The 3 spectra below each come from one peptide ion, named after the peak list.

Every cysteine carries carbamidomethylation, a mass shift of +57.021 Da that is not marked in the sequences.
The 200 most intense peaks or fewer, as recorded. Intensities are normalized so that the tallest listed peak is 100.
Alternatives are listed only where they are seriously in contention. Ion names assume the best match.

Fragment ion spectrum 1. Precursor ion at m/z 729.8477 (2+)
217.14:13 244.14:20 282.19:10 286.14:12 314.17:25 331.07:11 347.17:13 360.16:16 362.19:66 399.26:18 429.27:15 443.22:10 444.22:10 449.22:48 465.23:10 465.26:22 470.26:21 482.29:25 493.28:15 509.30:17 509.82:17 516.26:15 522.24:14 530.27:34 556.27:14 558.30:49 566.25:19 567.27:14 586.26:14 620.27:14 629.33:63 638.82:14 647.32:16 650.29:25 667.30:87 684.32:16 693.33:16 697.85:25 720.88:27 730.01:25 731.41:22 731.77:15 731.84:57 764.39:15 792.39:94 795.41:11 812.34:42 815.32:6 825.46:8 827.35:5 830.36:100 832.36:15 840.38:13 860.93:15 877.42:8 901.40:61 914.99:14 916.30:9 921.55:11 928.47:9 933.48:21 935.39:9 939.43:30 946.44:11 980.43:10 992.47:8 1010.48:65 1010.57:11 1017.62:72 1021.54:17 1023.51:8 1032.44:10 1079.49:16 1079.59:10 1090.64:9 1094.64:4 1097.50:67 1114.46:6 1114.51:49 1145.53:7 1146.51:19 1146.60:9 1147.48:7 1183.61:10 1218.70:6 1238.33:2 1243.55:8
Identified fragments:
* 362.19 = y2 +K[hydroxyisobutyryl]E
* 449.22 = y3 +S
* 667.30 = y5 +M[Oxidation]A
* 830.36 = y6 +Y
* 901.40 = y7 +A
* 1032.44 = y8 +M
* 1145.53 = y9 +L
* 314.17 = b3 +VVD
* 558.30 = b5 +LM
* 629.33 = b6 +A
* 792.39 = b7 +Y
* 939.43 = b8 +M[Oxidation]
* 1010.48 = b9 +A
* 1097.50 = b10 +S
* 1079.49 = b10-H2O
* 647.32 = b11-H2O++
* 697.85 = precursor-CH4SO++
ID: VVDLMAYM[Oxidation]ASK[hydroxyisobutyryl]E
Conf.: very likely, 90%
Formula: C63H103N13O22S2
Monoisotopic mass: 1457.6782 Da

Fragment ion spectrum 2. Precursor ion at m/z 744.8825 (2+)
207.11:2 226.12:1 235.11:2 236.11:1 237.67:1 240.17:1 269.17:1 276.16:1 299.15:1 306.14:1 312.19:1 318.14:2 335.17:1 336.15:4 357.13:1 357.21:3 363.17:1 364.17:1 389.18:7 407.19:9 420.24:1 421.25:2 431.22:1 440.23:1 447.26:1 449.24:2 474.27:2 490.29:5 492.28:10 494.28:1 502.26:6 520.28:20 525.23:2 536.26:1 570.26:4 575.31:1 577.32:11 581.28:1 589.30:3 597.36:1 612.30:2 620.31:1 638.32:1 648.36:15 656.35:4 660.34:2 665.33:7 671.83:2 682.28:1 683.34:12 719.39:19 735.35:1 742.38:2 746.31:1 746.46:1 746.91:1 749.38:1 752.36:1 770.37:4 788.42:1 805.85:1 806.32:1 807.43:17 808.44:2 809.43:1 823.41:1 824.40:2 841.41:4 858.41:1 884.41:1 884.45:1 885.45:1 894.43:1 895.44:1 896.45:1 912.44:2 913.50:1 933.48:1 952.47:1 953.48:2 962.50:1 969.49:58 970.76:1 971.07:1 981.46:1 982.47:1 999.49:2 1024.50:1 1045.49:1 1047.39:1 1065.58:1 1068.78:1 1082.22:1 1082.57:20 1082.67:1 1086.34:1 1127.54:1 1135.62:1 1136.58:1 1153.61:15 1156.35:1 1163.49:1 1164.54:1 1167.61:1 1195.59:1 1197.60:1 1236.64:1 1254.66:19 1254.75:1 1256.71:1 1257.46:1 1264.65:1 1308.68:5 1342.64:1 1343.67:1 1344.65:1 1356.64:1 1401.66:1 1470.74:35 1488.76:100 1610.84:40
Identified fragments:
* 276.16 = y2 +EK
* 490.29 = y3 +K[hydroxyisobutyryl]
* 577.32 = y4 +S
* 648.36 = y5 +A
* 719.39 = y6 +A
* 969.49 = y8 +YS
* 1082.57 = y9 +L
* 1153.61 = y10 +A
* 1254.66 = y11 +T
* 235.11 = b2 +YA
* 336.15 = b3 +T
* 407.19 = b4 +A
* 520.28 = b5 +L
* 683.34 = b6 +Y
* 770.37 = b7 +S
* 841.41 = b8 +A
* 912.44 = b9 +A
* 1342.64 = b12 +SK[hydroxyisobutyryl]E
* 671.83 = b12++
* 788.42 = y7-H2O
* 952.47 = y8-NH3
* 1136.58 = y10-NH3
* 1236.64 = y11-H2O
* 1308.68 = y12-NH3
* 318.14 = b3-H2O
* 389.18 = b4-H2O
* 502.26 = b5-H2O
* 665.33 = b6-H2O
* 752.36 = b7-H2O
* 894.43 = b9-H2O
* 981.46 = b10-H2O
* 1195.59 = b11-H2O
* 207.11 = a2
* 492.28 = a5
* 884.45 = a9
* 1488.76 = precursor
* 357.21 = ATAL internal
* 449.24 = TALY internal
* 885.45 = a9 13C
* 982.47 = b10-H2O 13C
ID: YATALYSAASK[hydroxyisobutyryl]EK
Conf.: very likely, 90%
Formula: C67H105N15O23
Monoisotopic mass: 1487.7508 Da
From protein: ATP synthase peripheral stalk subunit OSCP, mitochondrial (Atp5po, Q9DB20)

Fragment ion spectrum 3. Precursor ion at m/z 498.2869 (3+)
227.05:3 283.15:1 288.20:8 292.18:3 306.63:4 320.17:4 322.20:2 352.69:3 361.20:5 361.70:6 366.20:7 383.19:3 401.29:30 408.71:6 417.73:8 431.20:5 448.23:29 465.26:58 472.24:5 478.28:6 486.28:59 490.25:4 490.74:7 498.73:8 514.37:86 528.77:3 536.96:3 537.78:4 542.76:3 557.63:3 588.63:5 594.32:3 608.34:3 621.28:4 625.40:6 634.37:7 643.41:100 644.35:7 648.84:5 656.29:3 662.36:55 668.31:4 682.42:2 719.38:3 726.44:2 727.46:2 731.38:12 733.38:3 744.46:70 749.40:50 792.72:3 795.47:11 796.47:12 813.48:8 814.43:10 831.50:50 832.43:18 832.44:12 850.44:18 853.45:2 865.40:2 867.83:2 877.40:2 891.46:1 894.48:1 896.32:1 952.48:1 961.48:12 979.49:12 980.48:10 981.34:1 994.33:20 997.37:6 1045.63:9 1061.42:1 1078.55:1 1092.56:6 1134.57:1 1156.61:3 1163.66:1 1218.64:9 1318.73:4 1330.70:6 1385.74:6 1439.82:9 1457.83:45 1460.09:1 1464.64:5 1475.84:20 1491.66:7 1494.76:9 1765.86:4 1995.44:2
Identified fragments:
* 288.20 = y2 +IR
* 401.29 = y3 +L
* 514.37 = y4 +L
* 643.41 = y5 +E
* 744.46 = y6 +T
* 831.50 = y7 +S
* 1045.63 = y8 +K[hydroxyisobutyryl]
* 320.17 = b2 +RY
* 448.23 = b3 +Q
* 662.36 = b4 +K[hydroxyisobutyryl]
* 749.40 = b5 +S
* 850.44 = b6 +T
* 979.49 = b7 +E
* 490.25 = b7++
* 1092.56 = b8 +L
* 1318.73 = b10 +LI
* 625.40 = y5-H2O
* 726.44 = y6-H2O
* 813.48 = y7-H2O
* 431.20 = b3-NH3
* 644.35 = b4-H2O
* 731.38 = b5-H2O
* 366.20 = b5-H2O++
* 832.43 = b6-H2O
* 961.48 = b7-H2O
* 537.78 = b8-H2O++
* 594.32 = b9-H2O++
* 292.18 = a2
* 634.37 = a4
* 980.48 = b7 13C
ID: RYQK[hydroxyisobutyryl]STELLIR
Conf.: very likely, 90%
Formula: C66H113N19O20
Monoisotopic mass: 1491.8409 Da

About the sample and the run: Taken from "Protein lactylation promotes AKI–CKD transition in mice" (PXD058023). The sample material stems from Mus musculus. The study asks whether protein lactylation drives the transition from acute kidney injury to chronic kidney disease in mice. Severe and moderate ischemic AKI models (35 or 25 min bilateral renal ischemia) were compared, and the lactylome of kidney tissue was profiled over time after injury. Digestion protease: trypsin. Tandem mass spectra were obtained on timsTOF Pro. Fragment m/z values are singly charged equivalents where a charge could be assigned, and as recorded otherwise.